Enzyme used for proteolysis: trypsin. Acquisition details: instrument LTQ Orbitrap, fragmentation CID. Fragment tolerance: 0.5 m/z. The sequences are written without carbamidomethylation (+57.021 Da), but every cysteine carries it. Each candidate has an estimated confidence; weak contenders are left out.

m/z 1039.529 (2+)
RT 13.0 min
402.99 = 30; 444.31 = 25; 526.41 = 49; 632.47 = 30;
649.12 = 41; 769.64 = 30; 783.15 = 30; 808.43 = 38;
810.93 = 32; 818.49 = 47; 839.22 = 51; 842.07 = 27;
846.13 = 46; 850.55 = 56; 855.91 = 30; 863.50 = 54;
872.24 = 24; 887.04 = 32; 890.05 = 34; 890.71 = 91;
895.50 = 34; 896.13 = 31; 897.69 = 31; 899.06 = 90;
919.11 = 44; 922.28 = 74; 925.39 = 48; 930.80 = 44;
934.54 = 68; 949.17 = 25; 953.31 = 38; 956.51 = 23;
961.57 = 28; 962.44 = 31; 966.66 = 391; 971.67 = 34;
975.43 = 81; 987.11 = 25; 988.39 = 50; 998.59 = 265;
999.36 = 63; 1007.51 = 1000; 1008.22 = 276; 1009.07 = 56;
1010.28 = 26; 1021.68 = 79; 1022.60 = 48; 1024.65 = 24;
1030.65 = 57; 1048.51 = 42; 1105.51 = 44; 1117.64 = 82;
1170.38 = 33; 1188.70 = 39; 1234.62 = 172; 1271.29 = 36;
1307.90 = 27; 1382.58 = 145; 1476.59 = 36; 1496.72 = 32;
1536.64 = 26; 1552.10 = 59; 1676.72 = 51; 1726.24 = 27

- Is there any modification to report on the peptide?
  Yes, record oxidation on M5.

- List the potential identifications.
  {"GIAHM[Oxidation]GIGHASGENKAEIAAK": "99%"}

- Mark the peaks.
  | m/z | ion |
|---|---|
| 1117.64 | y11 |
| 1188.70 | y12 |
| 1382.58 | y14 |
| 850.55 | y17^2+ |
| 919.11 | y18^2+ |
| 526.41 | b5 |
| 890.71 | b9 |
| 961.57 | b10 |
| 1048.51 | b11 |
| 1105.51 | b12 |
| 1234.62 | b13 |
| 1476.59 | b15 |
| 1676.72 | b17 |
| 966.66 | b20^2+ |
| 956.51 | y9-NH3 |

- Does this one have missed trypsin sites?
  After K15; 1 in total.